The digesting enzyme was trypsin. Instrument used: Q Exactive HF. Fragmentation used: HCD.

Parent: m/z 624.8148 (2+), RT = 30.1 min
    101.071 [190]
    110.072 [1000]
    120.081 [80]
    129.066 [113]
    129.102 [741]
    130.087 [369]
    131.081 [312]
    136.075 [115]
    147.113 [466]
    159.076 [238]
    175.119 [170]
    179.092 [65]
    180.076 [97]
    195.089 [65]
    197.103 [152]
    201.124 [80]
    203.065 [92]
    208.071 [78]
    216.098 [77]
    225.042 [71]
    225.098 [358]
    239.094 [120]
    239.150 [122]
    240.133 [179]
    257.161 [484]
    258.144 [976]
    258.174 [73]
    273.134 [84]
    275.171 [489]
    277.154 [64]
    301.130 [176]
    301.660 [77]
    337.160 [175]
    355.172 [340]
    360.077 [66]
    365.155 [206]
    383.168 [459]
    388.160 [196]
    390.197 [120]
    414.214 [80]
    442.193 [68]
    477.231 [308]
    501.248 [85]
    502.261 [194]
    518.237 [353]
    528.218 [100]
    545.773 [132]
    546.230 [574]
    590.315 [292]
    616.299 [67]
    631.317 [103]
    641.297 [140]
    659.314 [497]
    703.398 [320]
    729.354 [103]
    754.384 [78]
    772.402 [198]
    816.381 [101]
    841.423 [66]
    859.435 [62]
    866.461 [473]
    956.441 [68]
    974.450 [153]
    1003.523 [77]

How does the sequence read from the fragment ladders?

The precursor ion (m/z 624.8148, charge 2+) has a neutral mass of 1247.615 Da.

Take water plus a proton (19.018) as the start and read the y series from the C-terminus:
y1 147.113: +128.095 = K
y2 275.171: +128.058 = Q
y3 390.197: +115.026 = D
y4 477.231: +87.034 = S
y5 590.315: +113.084 = L/I
y6 703.398: +113.083 = L/I
y7 866.461: +163.063 = Y
y8 1003.523: +137.062 = H
Beyond the last y ion, up to the whole peptide (MH+): 245.10 = maybe M + N; order not shown

In the b series, reading runs from the N-terminus and begins at a proton (1.007):
b2 159.076: +158.069 = maybe A + S, or G + T; order not shown
b4 383.168: +224.092 = maybe H + S; order not shown
b5 546.230: +163.062 = Y
b6 659.314: +113.084 = L/I
b7 772.402: +113.088 = L/I
b8 859.435: +87.033 = S
b9 974.450: +115.015 = D
How far from the last b ion to MH+ minus water? 256.16 = maybe K + Q; order not shown

b 159.076 plus y 1003.523 differs from the neutral mass plus two protons by 87.03 = S

So far the sequence reads [158.069]SHYLLSDQK, with masses in place of the unread parts. L = Leu or Ile.

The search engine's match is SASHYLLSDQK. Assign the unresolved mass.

158.069: SA, 158.069 by calculation
Peptide mass: 1247.615 Da (calculated).

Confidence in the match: 99%
Peak labels: 101.07 (imm(Q)); 110.07 (imm(H)); 129.10 (y1-H2O); 130.09 (y1-NH3); 131.08 (a2); 136.08 (imm(Y)); 147.11 (y1); 159.08 (b2); 197.10 (int(SH-CO)); 201.12 (int(LS)); 203.07 (int(SD)); 225.10 (int(SH)); 257.16 (y2-H2O); 258.14 (y2-NH3); 273.13 (int(HY-CO)); 275.17 (y2); 277.15 (int(YL)); 301.13 (int(HY)); 355.17 (a4); 365.16 (b4-H2O); 383.17 (b4); 388.16 (int(SHY)); 390.20 (y3); 414.21 (int(HYL)); 477.23 (y4); 501.25 (int(SHYL)); 502.26 (y8^2); 518.24 (a5); 528.22 (b5-H2O); 545.77 (y9^2); 546.23 (b5); 590.32 (y5); 616.30 (precursor-NH3^2); 631.32 (a6); 641.30 (b6-H2O); 659.31 (b6); 703.40 (y6); 754.38 (b7-H2O); 772.40 (b7); 841.42 (b8-H2O); 859.44 (b8); 866.46 (y7); 956.44 (b9-H2O); 974.45 (b9); 1003.52 (y8)